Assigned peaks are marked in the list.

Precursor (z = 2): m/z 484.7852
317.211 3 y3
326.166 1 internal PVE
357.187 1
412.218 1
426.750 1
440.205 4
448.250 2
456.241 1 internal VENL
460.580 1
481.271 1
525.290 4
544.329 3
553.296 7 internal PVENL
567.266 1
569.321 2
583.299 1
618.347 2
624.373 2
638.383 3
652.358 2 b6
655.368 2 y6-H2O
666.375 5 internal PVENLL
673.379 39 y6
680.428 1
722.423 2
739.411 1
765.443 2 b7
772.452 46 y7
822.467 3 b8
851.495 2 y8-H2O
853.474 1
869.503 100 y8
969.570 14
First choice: VPVENLLGK, 95%
Formula: C44H77N11O13 | Calculated mass: 967.5702 Da | Precursor error: -14.8 ppm | Neutral mass: 967.556 Da

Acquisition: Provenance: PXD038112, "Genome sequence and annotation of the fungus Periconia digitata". The sample was taken from Periconia digitata. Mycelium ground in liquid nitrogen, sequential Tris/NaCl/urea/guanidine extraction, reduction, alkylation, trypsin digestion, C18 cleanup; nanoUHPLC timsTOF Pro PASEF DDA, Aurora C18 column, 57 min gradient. The digesting enzyme was trypsin. Source instrument: timsTOF Pro.